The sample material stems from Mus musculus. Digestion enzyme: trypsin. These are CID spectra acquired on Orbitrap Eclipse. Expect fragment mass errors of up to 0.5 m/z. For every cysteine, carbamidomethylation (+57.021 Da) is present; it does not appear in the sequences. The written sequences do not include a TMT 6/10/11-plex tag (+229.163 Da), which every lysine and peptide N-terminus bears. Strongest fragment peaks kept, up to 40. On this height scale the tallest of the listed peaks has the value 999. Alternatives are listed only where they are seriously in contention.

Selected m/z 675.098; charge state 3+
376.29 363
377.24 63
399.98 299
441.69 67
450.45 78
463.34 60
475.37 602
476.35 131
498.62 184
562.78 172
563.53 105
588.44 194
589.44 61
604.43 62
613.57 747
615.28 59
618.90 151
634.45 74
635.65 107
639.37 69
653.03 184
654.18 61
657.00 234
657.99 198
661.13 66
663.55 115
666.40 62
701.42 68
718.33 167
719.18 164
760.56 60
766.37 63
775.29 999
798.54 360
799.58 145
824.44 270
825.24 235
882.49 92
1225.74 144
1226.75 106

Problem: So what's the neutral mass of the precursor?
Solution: Mass (neutral) 2022.272 Da, computed as (m/z − 1.00728) × 3.

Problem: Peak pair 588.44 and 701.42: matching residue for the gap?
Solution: It works out to 112.98, which fits leucine or isoleucine (L/I) (residue mass 113.08).

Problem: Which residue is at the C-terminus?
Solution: Lysine (K).

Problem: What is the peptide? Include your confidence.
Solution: PSELLLLETPLIVK
Match confidence: 0.99

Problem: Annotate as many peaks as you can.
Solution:
376.29: y1
377.24: y1+i
399.98: y5^2
450.45: y6^2
475.37: y2
476.35: y2+i
498.62: b7^2
588.44: y3
589.44: y3+i
604.43: b9-H2O^2
613.57: b9^2
618.90: y9-H2O^2
639.37: b4-NH3
653.03: b10-H2O^2
701.42: y4
718.33: b11^2
775.29: b12^2
798.54: y5
799.58: y5+i
824.44: b13^2
882.49: b6
1225.74: b9
1226.75: b9+i

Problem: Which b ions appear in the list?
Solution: b6, b7, b9, b11, b12 and b13.

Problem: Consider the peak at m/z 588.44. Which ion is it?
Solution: At m/z 588.44 the ion is y3, which denotes the last 3 residues (IVK), charge 1+.